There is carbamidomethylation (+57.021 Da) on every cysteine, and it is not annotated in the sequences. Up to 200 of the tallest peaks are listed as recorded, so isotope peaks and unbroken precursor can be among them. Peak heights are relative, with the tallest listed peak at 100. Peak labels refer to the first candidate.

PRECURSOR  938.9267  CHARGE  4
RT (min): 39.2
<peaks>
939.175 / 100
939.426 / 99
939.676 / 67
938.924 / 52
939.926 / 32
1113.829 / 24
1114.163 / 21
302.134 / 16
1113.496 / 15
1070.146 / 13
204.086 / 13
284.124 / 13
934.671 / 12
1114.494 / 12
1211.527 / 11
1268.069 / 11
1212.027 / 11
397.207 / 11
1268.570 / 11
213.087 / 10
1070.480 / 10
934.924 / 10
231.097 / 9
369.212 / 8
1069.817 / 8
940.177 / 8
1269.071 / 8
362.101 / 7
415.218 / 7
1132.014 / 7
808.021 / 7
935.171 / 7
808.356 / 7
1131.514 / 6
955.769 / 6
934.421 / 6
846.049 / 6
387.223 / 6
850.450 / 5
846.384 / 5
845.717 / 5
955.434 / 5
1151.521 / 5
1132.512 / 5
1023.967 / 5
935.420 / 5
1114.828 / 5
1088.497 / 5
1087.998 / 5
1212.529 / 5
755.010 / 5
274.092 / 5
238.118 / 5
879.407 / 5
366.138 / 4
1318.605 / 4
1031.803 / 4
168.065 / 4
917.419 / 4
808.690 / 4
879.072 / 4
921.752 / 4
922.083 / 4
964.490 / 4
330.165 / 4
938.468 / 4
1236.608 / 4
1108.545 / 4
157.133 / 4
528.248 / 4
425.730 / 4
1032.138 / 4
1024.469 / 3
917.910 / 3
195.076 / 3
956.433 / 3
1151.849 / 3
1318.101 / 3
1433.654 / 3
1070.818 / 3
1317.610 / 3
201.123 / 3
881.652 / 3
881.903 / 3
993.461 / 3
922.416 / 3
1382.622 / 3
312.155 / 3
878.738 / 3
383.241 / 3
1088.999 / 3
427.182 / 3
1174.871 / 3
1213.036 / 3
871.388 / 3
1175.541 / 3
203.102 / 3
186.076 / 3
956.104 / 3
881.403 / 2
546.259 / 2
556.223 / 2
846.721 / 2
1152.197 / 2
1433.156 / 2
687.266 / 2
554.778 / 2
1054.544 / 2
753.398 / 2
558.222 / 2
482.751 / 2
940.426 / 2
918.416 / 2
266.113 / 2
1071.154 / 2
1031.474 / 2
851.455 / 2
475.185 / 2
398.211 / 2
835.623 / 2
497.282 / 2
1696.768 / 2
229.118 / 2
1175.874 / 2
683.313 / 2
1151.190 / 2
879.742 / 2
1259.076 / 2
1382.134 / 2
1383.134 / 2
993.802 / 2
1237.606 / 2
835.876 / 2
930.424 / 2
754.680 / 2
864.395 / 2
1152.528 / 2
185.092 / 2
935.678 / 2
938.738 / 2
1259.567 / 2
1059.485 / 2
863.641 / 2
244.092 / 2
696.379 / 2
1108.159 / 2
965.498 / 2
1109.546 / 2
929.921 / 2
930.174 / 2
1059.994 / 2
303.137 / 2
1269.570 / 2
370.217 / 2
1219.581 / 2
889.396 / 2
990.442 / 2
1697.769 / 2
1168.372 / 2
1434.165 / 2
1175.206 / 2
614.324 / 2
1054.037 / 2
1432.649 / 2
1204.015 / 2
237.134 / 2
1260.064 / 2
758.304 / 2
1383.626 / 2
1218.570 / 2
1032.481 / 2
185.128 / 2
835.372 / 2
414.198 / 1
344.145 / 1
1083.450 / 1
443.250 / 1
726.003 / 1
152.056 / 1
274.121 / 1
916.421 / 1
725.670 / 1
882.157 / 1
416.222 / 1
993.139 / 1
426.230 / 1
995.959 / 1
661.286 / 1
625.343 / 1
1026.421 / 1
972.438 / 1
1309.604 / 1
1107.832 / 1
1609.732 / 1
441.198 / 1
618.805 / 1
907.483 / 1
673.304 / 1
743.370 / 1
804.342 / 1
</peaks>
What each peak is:
mz,ion
157.133,internal AI-28
185.128,internal AI
201.123,internal DL-28
203.102,a2
213.087,b2-18
229.118,internal DL
231.097,b2
237.134,internal VH
244.092,internal DGA
274.121,internal LC
284.124,b3-18
302.134,b3
303.137,b3 M+1
312.155,internal DLT-18
330.165,internal DLT
344.145,internal DDL
362.101,internal MDD
383.241,y3
387.223,a4
397.207,b4-18
398.211,b4-18 M+1
415.218,b4
416.222,b4 M+1
425.730,y8^2
426.230,y8^2 M+1
443.250,internal LTEV
475.185,internal IMDD
482.751,y10^2
497.282,y4
528.248,b5-18
546.259,b5
554.778,y12^2
618.805,y14^2
625.343,y5
661.286,b6
696.379,y6
725.670,y26^3
726.003,y26^3 M+1
753.398,y7
754.680,y27^3
755.010,y27^3 M+1
758.304,b7-18
808.021,y28^3
808.356,y28^3 M+1
808.690,y28^3 M+2
845.717,y29^3
846.049,y29^3 M+1
846.384,y29^3 M+2
846.721,y29^3 M+3
850.450,y8
851.455,y8 M+1
863.641,y37^4
871.388,b8-18
878.738,y30^3
879.072,y30^3 M+1
879.407,y30^3 M+2
879.742,y30^3 M+3
881.403,y38^4
881.652,y38^4 M+1
881.903,y38^4 M+2
882.157,y38^4 M+3
889.396,b8
907.483,y9
917.419,y21^2
921.752,y31^3
922.083,y31^3 M+1
922.416,y31^3 M+2
934.421,parent-18^4
934.671,parent-17^4
934.924,parent-17^4 M+1
935.171,parent-17^4 M+2
935.420,parent-17^4 M+3
938.924,parent^4
939.175,parent^4 M+1
939.426,parent^4 M+2
939.676,parent^4 M+3
955.434,y32^3
955.769,y32^3 M+1
956.104,y32^3 M+2
956.433,y32^3 M+3
964.490,y10
965.498,y10 M+1
972.438,b9-18
990.442,b9
993.139,y33^3
1023.967,y24^2
1024.469,y24^2 M+1
1031.474,y34^3
1031.803,y34^3 M+1
1032.138,y34^3 M+2
1032.481,y34^3 M+3
1059.485,y25^2
1059.994,y25^2 M+1
1069.817,y35^3
1070.146,y35^3 M+1
1070.480,y35^3 M+2
1070.818,y35^3 M+3
1087.998,y26^2
1088.497,y26^2 M+1
1088.999,y26^2 M+2
1108.545,y12
1109.546,y12 M+1
1113.496,y36^3
1113.829,y36^3 M+1
1114.163,y36^3 M+2
1114.494,y36^3 M+3
1131.514,y27^2
1132.014,y27^2 M+1
1132.512,y27^2 M+2
1151.190,y37^3
1151.521,y37^3 M+1
1151.849,y37^3 M+2
1174.871,y38^3
1175.206,y38^3 M+1
1175.541,y38^3 M+2
1175.874,y38^3 M+3
1211.527,y28^2
1212.027,y28^2 M+1
1212.529,y28^2 M+2
1213.036,y28^2 M+3
1219.581,y14-17
1236.608,y14
1237.606,y14 M+1
1259.076,y29-18^2
1268.069,y29^2
1268.570,y29^2 M+1
1269.071,y29^2 M+2
1269.570,y29^2 M+3
1317.610,y30^2
1318.101,y30^2 M+1
1318.605,y30^2 M+2
1382.134,y31^2
1432.649,y32^2
1433.156,y32^2 M+1
1433.654,y32^2 M+2
1434.165,y32^2 M+3
1609.732,y19
1696.768,y20
1697.769,y20 M+1
Peptide: ETAIMDDLTEVLCSGAGGVHSGGSGDGAGSGGPGAQNHVK - secure
PTMs: only the fixed ones
Formula: C151H242N48O60S2
Calculated monoisotopic mass: 3751.6802 Da
Cleavages seen: 28 of 39
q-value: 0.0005
Residues whose order the peaks leave open: E1-T2, G17-V19, G22-D26, G27-A28, G29-S30, H38-K40

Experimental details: The digesting enzyme was trypsin. The fragmentation method was HCD.